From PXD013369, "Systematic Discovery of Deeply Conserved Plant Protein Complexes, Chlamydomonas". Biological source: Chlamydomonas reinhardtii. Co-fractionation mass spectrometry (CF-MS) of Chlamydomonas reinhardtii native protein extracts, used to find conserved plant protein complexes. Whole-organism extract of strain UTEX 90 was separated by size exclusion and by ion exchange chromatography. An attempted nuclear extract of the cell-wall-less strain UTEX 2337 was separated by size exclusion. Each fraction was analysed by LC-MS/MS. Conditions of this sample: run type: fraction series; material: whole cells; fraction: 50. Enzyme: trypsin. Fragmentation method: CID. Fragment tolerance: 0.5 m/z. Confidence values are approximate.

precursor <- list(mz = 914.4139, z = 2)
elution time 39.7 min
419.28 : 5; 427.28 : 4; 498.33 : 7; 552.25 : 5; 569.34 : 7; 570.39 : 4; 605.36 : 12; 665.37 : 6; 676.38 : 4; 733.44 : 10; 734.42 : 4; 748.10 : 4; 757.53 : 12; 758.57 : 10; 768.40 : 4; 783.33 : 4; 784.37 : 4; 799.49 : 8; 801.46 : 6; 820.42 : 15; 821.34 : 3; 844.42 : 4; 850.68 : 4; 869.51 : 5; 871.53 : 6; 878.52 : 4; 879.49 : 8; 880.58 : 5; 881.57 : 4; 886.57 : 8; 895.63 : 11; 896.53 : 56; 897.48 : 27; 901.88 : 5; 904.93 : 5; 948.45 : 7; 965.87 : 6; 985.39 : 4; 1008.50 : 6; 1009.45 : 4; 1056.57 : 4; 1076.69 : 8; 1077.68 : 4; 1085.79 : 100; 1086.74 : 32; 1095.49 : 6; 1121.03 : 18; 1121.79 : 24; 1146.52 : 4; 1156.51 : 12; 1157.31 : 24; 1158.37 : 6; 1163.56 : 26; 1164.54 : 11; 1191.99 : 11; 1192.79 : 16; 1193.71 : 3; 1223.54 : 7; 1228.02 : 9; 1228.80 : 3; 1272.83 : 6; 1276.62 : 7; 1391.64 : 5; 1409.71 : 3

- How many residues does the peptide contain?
  Number of residues: 17.

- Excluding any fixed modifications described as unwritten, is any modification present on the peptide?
  None to report.

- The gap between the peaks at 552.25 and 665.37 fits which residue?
  gap=113.12; residue=leucine or isoleucine (L/I); residue mass=113.08

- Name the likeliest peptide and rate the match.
  AFDSMISQQSGASVDER (0.99)

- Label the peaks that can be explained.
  {"y3 +DER": 419.28, "y5 +SV": 605.36, "y6 +A": 676.38, "y7 +G": 733.44, "y8 +S": 820.42, "y9 +Q": 948.45, "y10 +Q": 1076.69, "y11 +S": 1163.56, "y12 +I": 1276.62, "b5": 552.25, "b6 +I": 665.37, "b9 +SQQ": 1008.50, "b10 +S": 1095.49, "b12 +GA": 1223.54, "b14 +SV": 1409.71, "y11-NH3": 1146.52, "b14-H2O": 1391.64, "y8 isotope": 821.34, "b9 isotope": 1009.45, "y10 isotope": 1077.68, "y11 isotope": 1164.54}

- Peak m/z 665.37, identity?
  The identity of the m/z 665.37 peak is b6: the first 6 residues (AFDSMI), charge 1+.

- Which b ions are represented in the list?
  b5, b6, b9, b10, b12 and b14.

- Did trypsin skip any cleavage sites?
  The peptide contains none.